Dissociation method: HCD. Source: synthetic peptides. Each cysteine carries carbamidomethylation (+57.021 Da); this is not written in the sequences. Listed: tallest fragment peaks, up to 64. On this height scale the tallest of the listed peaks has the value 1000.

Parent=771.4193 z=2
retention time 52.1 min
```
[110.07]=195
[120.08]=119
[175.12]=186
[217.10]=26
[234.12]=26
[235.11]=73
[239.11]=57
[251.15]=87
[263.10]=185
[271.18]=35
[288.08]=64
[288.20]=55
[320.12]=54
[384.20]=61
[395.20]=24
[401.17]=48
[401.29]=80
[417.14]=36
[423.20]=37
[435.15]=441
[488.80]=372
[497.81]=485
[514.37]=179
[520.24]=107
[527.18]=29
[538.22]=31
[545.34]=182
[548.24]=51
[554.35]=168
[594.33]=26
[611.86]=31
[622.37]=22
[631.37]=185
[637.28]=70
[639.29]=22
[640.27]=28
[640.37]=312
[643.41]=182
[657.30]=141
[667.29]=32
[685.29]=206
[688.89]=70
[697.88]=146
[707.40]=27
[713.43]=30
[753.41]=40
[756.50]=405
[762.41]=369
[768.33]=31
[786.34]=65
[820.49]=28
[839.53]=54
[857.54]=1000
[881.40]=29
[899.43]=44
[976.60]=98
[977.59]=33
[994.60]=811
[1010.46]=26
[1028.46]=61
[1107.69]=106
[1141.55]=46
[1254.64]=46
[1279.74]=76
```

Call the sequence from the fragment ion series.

Neutral precursor mass: 1540.824 Da, from m/z 771.4193 at charge 2+.

y series | from C-terminus | start H2O + H+ (19.018):
y1 175.12: +156.10 = R
y2 288.20: +113.08 = L/I
y3 401.29: +113.09 = L/I
y4 514.37: +113.08 = L/I
y5 643.41: +129.04 = E
y6 756.50: +113.09 = L/I
y7 857.54: +101.04 = T
y8 994.60: +137.06 = H
y9 1107.69: +113.09 = L/I
y11 1279.74: +172.05 = tentatively D + G, order unknown
From the last y ion to the intact peptide (MH+): 262.09 = tentatively D + F, or M + M, order unknown

b ladder as read from the N-terminus, with a proton (1.007) as the base:
b2 263.10: +262.09 = tentatively D + F, or M + M, order unknown
b3 320.12: +57.02 = G
b4 435.15: +115.03 = D
b5 548.24: +113.09 = L/I
b6 685.29: +137.05 = H
b7 786.34: +101.05 = T
b8 899.43: +113.09 = L/I
b9 1028.46: +129.03 = E
b10 1141.55: +113.09 = L/I
b11 1254.64: +113.09 = L/I
Between the last b ion and the whole peptide (MH+ - H2O): 269.18 = tentatively L/I + R, order unknown

Putting the steps together: <262.09>GDLHTLELLLR. This is not a full sequence. Mass does not tell L from I, so L stands for either.

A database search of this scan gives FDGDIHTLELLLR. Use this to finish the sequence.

262.09: FD, 262.095 by calculation
Calculated mass 1540.825 Da; observed 1540.824 Da.

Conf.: firm, 99%
Assignments: 110.07 = imm H, 120.08 = imm F, 175.12 = y1, 235.11 = a2, 239.11 = int HT, 251.15 = int IH, 263.10 = b2, 271.18 = y2-NH3, 288.08 = int DGD, 288.20 = y2, 320.12 = b3, 401.17 = int DGDI, 401.29 = y3, 417.14 = b4-H2O, 423.20 = int GDIH, 435.15 = b4, 488.80 = y8-H2O++, 497.81 = y8++, 514.37 = y4, 520.24 = a5, 545.34 = y9-H2O++, 548.24 = b5, 554.35 = y9++, 611.86 = y10++, 631.37 = y11-H2O++, 640.37 = y11++, 643.41 = y5, 657.30 = a6, 667.29 = b6-H2O, 685.29 = b6, 688.89 = y12-H2O++, 697.88 = y12++, 756.50 = y6, 762.41 = precursor-H2O++, 768.33 = b7-H2O, 786.34 = b7, 839.53 = y7-H2O, 857.54 = y7, 899.43 = b8, 976.60 = y8-H2O, 977.59 = y8-NH3, 994.60 = y8, 1010.46 = b9-H2O, 1028.46 = b9, 1107.69 = y9, 1141.55 = b10, 1254.64 = b11, 1279.74 = y11